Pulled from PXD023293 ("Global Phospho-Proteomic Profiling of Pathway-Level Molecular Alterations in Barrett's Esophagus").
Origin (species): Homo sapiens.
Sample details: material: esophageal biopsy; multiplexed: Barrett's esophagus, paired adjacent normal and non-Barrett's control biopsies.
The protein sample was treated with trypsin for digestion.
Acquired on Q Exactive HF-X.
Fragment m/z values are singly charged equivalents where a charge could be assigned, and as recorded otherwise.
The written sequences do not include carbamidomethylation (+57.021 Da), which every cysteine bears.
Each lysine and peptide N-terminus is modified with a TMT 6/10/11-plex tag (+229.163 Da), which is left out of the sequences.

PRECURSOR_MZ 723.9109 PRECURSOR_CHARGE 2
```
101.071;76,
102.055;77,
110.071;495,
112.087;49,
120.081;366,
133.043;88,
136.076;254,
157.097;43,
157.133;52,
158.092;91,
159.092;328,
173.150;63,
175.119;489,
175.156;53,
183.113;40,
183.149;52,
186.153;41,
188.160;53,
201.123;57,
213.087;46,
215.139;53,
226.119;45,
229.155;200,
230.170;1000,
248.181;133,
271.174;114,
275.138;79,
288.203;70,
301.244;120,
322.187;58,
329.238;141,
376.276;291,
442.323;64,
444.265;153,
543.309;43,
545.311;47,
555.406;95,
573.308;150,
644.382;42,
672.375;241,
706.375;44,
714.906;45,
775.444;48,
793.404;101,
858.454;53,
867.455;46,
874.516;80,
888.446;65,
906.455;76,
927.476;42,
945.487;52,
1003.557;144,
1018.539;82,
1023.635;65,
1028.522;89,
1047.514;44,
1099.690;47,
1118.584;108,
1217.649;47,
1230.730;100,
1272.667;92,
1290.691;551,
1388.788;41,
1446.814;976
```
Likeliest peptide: VDEVWSTLLR (0.99)
Modifications: only the fixed ones; Molecular formula: C63[13C]4H108N15[15N]O19; Bond coverage: 8 of 9; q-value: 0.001; Protein match: Polypeptide N-acetylgalactosaminyltransferase 5 (GALNT5, Q7Z7M9); Measured neutral mass: 1445.807 Da; Peptide ends: one end was not made by the enzyme
Peak labels:
```
101.071;76 n/a,
102.055;77 imm(E),
110.071;495 n/a,
112.087;49 imm(R-NH3),
120.081;366 n/a,
133.043;88 n/a,
136.076;254 n/a,
157.097;43 n/a,
157.133;52 n/a,
158.092;91 y1-NH3,
159.092;328 imm(W),
173.150;63 n/a,
175.119;489 y1,
175.156;53 n/a,
183.113;40 n/a,
183.149;52 n/a,
186.153;41 n/a,
188.160;53 n/a,
201.123;57 n/a,
213.087;46 n/a,
215.139;53 n/a,
226.119;45 n/a,
229.155;200 n/a,
230.170;1000 whole tag,
248.181;133 n/a,
271.174;114 y2-NH3,
275.138;79 n/a,
288.203;70 y2,
301.244;120 a1,
322.187;58 n/a,
329.238;141 b1,
376.276;291 n/a,
442.323;64 n/a,
444.265;153 b2,
543.309;43 n/a,
545.311;47 a3,
555.406;95 n/a,
573.308;150 b3,
644.382;42 a4,
672.375;241 b4,
706.375;44 n/a,
714.906;45 precursor-H2O++,
775.444;48 y6,
793.404;101 n/a,
858.454;53 b5,
867.455;46 n/a,
874.516;80 y7,
888.446;65 n/a,
906.455;76 n/a,
927.476;42 b6-H2O,
945.487;52 b6,
1003.557;144 y8,
1018.539;82 n/a,
1023.635;65 n/a,
1028.522;89 b7-H2O,
1047.514;44 n/a,
1099.690;47 n/a,
1118.584;108 y9,
1217.649;47 n/a,
1230.730;100 n/a,
1272.667;92 n/a,
1290.691;551 n/a,
1388.788;41 n/a,
1446.814;976 precursor
```